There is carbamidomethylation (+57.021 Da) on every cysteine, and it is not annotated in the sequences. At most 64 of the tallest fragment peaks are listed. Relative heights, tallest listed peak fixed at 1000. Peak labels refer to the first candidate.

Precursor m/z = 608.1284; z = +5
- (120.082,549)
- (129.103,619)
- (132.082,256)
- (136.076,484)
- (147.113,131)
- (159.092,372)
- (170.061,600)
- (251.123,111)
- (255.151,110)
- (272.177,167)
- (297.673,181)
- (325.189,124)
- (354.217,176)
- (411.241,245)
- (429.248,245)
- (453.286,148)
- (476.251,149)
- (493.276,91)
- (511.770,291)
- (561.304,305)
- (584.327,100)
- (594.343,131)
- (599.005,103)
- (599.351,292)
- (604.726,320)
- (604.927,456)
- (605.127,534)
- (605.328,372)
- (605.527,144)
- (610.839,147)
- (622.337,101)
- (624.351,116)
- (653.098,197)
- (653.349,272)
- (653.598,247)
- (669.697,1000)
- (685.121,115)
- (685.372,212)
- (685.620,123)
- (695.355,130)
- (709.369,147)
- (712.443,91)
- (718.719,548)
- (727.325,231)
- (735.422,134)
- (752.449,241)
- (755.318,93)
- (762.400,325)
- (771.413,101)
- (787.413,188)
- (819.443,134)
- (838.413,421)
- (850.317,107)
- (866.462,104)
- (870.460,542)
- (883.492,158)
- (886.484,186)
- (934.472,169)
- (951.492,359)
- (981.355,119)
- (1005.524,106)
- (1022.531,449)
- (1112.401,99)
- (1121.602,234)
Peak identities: 147.11: y1 +K; 594.34: y4 +RQY; 297.67: y4²⁺; 709.37: y5 +D; 838.41: y6 +E; 951.49: y7 +I; 476.25: y7²⁺; 1022.53: y8 +A; 511.77: y8²⁺; 1121.60: y9 +V; 561.30: y9²⁺; 610.84: y10²⁺ +V; 599.01: y15³⁺; 669.70: y17³⁺ +PD; 718.72: y18³⁺ +F; 762.40: y19³⁺ +M; 870.46: y23³⁺; 752.45: b7; 883.49: b8 +M; 129.10: y1-H2O; 934.47: y7-NH3; 411.24: b3-NH3; 622.34: b6-NH3; 735.42: b7-NH3; 866.46: b8-NH3; 272.18: a2; 604.73: parent-NH3⁵⁺; 325.19: PGGL internal; 624.35: PDRAAL internal; 120.08: immonium F; 136.08: immonium Y; 159.09: immonium W; 604.93: parent-NH3⁵⁺+i; 605.13: parent-NH3⁵⁺+2i; 605.33: parent-NH3⁵⁺+3i
Suggested sequence: WLKPGGLMFPDRAALYVVAIEDRQYK
Estimated confidence: 99%
Modified residues: none
Theoretical neutral mass: 3035.6055 Da
Precursor error: +0.0 ppm
Bonds covered: 13 of 25
Protein: Protein arginine N-methyltransferase 8 (PRMT8, Q9NR22)
Location: 207-232
Observed mass: 3035.606 Da
Residues whose order the peaks leave open: W1-K3, P4-L7, P10-D11, R12-Y16, R23-Y25

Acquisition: The sample material stems from Homo sapiens. The proteins were cleaved with trypsin. Spectra were acquired by HCD fragmentation.